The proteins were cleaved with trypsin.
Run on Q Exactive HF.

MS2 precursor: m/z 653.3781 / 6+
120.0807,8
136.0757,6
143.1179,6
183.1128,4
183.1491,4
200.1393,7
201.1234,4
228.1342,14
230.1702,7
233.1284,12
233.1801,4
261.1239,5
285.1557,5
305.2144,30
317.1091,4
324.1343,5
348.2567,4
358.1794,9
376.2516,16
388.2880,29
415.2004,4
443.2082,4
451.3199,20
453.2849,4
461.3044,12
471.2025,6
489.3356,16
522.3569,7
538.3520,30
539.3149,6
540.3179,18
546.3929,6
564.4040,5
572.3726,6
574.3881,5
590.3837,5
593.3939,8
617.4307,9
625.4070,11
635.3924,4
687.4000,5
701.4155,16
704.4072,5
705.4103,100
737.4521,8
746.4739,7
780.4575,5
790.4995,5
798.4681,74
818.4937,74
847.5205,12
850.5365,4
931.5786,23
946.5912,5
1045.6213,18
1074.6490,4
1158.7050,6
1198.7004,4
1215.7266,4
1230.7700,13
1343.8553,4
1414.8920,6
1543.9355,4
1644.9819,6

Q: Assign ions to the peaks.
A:
451.3199 y1 +K[TMTpro]
538.3520 y2 +S
701.4155 y3 +Y
798.4681 y4 +P
1230.7700 y5 +K[TMTpro]
1343.8553 y6 +L
1414.8920 y7 +A
1543.9355 y8 +E
1644.9819 y9 +T
376.2516 b1 +[TMTpro]-A
489.3356 b2 +I
590.3837 b3 +T
705.4103 b4 +D
818.4937 b5 +I
931.5786 b6 +I
1045.6213 b7 +N
1158.7050 b8 +I
1215.7266 b9 +G
780.4575 y4-H2O
572.3726 b3-H2O
687.4000 b4-H2O
1198.7004 b9-NH3
348.2567 a1
790.4995 a5
183.1128 VT-H2O internal
200.1393 IN-CO internal
201.1234 VT internal
228.1342 IN internal
233.1284 PY-CO internal
261.1239 PY internal
285.1557 NIG internal
317.1091 GGSD internal
358.1794 PLM[Oxidation] internal
415.2004 GPLM[Oxidation] internal
546.3929 LK[TMTpro] internal
617.4307 ALK[TMTpro] internal
746.4739 EALK[TMTpro] internal
136.0757 imm. Y
305.2144 tag ion

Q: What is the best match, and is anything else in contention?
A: [TMTpro]-AITDIINIGIGGSDLGPLM[Oxidation]VTEALK[TMTpro]PYSK[TMTpro], very strong

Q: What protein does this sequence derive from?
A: Glucose-6-phosphate isomerase (Gpi, Q6P6V0), residues 148 to 176.

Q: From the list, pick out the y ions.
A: y1, y2, y3, y4, y5, y6, y7, y8 and y9.

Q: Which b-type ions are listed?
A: b1, b2, b3, b4, b5, b6, b7, b8 and b9.

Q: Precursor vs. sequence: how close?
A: Computed m/z 653.3783, giving -0.3 ppm error.